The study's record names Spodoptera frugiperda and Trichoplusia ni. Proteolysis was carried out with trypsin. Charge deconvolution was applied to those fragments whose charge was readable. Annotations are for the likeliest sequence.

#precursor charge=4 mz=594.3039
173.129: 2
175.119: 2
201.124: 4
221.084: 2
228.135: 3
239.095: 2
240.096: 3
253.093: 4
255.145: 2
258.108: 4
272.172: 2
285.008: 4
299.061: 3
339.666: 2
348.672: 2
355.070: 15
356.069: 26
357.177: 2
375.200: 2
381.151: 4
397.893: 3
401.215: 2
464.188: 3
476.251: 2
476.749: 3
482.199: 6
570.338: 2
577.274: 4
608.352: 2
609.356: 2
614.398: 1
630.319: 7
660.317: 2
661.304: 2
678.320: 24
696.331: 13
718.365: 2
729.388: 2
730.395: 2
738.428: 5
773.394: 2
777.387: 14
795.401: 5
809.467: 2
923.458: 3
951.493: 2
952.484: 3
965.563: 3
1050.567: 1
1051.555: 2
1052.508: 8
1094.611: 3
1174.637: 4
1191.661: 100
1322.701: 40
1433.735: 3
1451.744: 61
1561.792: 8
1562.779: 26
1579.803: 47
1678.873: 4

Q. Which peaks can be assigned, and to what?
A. 175.119 (y1 +R), 272.172 (y2 +P), 570.338 (y5 +GQL), 738.428 (y7 +PA), 809.467 (y8 +A), 965.563 (y9 +R), 1094.611 (y10 +E), 1191.661 (y11 +P), 397.893 (y11(3+)), 1322.701 (y12 +M), 1451.744 (y13 +E), 1579.803 (y14 +Q), 1678.873 (y15 +V), 253.093 (b2 +DH), 381.151 (b3 +Q), 482.199 (b4 +T), 696.331 (b6 +LT), 348.672 (b6(2+)), 795.401 (b7 +V), 923.458 (b8 +Q), 1052.508 (b9 +E), 255.145 (y2-NH3), 1174.637 (y11-NH3), 1433.735 (y13-H2O), 1561.792 (y14-H2O), 1562.779 (y14-NH3), 464.188 (b4-H2O), 577.274 (b5-H2O), 678.320 (b6-H2O), 339.666 (b6-H2O(2+)), 777.387 (b7-H2O), 173.129 (internal-TV-CO), 201.124 (internal-TV), 228.135 (internal-VQ), 240.096 (internal-QE-H2O), 258.108 (internal-QE), 357.177 (internal-VQE)

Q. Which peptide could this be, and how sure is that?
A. DHQTLTVQEMPERAPAGQLPR
Conf.: firm